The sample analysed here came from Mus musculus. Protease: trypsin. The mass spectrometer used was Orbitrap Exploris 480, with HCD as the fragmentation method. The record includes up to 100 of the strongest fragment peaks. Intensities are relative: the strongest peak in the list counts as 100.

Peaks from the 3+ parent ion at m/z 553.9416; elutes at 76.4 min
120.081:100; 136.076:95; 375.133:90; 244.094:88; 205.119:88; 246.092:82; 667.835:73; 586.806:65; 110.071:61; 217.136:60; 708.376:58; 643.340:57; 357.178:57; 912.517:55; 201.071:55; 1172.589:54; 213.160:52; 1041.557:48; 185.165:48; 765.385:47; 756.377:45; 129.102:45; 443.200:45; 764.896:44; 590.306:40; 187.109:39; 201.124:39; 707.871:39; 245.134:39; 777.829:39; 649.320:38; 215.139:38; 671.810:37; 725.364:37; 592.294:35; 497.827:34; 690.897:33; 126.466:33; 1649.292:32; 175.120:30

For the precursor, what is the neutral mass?
Result 1658.803 Da; calc: (m/z − 1.00728) × 3.

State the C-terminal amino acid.
V = valine.

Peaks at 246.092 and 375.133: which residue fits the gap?
A residue mass of 129.043, that of glutamate (E), matches the observed gap of 129.041.

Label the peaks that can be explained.
205.12 = y2 +SV, 912.52 = y8, 1041.56 = y9 +E, 1172.59 = y10 +M, 586.81 = y10(2+), 643.34 = y11(2+) +I, 707.87 = y12(2+) +E, 764.90 = y13(2+) +N, 246.09 = b2 +MN, 375.13 = b3 +E, 671.81 = b11(2+), 187.11 = y2-H2O, 756.38 = y13-NH3(2+), 357.18 = int(NEI), 110.07 = imm. H, 708.38 = y12(2+)+i

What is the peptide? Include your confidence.
MNEIMETLKDHLSV
Assignment confidence: near certain
Lower-ranked matches: none

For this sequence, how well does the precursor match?
Referenced to the computed m/z of 553.9409, the error is +1.3 ppm.

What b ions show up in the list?
b2, b3 and b11.

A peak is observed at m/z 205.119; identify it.
That's y2 at m/z 205.119, in other words the last 2 residues (SV), charge 1+.

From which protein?
BRCA2 and CDKN1A-interacting protein (Bccip, Q9CWI3), residues 303 to 316.